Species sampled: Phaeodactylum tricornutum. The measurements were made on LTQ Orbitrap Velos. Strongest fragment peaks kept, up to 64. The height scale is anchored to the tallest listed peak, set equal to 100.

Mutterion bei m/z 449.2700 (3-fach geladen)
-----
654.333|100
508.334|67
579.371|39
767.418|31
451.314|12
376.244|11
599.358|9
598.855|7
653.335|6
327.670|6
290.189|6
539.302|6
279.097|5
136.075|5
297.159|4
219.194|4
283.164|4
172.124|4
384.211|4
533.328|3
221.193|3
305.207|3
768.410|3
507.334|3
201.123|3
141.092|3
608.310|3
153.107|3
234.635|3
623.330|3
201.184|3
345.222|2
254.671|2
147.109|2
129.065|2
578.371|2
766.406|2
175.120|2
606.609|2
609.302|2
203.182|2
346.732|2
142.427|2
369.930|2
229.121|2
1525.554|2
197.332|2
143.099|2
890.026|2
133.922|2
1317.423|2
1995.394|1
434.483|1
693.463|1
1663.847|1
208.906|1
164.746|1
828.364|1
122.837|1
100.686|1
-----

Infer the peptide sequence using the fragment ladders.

Precursor at m/z 449.2700 and 3+, hence neutral mass 1344.788 Da.

Reading from the C-terminal end, the y series starts at water plus a proton (19.018):
y1 451.314: +432.296 = K(+304.21)
y2 508.334: +57.020 = G
y3 579.371: +71.037 = A
End of the y ladder to MH+: 766.42 = residues left unassigned

With a proton (1.007) as the starting point, the b ladder from the N-terminus reads:
b1 376.244: +375.237 = A with the terminal +304.21
b3 654.333: +278.089 = perhaps D + Y, or F + M, or M + M(+15.99) (order unknown)
b4 767.418: +113.085 = L/I
Beyond the last b ion, up to the whole peptide (MH+, less water): 560.37 = perhaps K(+304.21) + Q (order unknown)

From these steps alone: [+304.2054]-A[gap 278.089]LAGK[+304.2054]. Each L may be isoleucine.

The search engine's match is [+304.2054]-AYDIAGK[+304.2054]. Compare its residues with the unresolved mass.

278.089: YD, 278.090 by calculation
Calculated mass 1344.786 Da; observed 1344.788 Da.

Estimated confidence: 99%
Peak assignments: [(129.065, "int(AG)"), (136.075, "immonium Y"), (254.671, "y2++"), (279.097, "int(YD)"), (290.189, "y3++"), (305.207, "cleaved tag"), (346.732, "y4++"), (376.244, "b1"), (451.314, "y1"), (508.334, "y2"), (579.371, "y3"), (654.333, "b3"), (767.418, "b4"), (768.410, "b4 13C")]